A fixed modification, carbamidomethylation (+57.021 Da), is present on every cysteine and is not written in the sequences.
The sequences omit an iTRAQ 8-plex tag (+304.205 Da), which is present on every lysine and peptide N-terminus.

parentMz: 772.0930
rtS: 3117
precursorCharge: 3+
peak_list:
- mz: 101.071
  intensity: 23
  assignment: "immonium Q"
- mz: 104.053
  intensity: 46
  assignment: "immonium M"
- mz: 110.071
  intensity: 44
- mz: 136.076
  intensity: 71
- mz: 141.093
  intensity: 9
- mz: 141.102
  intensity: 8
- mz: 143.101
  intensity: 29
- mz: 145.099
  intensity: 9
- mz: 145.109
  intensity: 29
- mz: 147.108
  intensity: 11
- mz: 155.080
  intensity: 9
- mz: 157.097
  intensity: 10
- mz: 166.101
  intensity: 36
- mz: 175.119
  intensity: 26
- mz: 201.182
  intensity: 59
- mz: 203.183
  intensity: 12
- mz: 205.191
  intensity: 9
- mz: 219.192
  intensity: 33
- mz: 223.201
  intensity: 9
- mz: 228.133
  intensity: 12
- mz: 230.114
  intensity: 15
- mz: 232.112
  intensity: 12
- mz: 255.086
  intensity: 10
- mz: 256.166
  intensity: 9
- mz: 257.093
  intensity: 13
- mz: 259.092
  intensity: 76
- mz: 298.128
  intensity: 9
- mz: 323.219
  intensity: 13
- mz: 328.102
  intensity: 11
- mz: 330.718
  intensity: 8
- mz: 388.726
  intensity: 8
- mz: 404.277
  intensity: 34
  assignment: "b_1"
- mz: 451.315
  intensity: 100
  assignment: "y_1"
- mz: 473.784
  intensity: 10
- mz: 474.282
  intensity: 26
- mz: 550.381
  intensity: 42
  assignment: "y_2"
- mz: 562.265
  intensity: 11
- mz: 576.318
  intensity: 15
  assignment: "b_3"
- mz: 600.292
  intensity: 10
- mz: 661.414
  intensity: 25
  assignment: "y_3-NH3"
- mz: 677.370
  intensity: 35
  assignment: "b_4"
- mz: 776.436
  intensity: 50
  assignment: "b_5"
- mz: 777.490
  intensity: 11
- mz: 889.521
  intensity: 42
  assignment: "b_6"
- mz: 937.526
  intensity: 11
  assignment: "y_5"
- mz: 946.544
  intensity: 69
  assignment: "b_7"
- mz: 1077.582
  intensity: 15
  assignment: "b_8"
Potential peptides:
1. VGDTVLGMATQCVQVK (very strong)
Modifications: only the fixed ones; Mass error: -3.2 ppm; Matched intensity: 43%; Backbone bonds with an ion: 10 of 15; Source protein: Argonaute (C9V4A2); Location: 325-340; Organism: Ctenopharyngodon idella; Order not shown by the fragments: G2-D3, A9-Q11, C12-Q14

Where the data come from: Peptides were produced with trypsin as the protease. Data acquired on Q Exactive.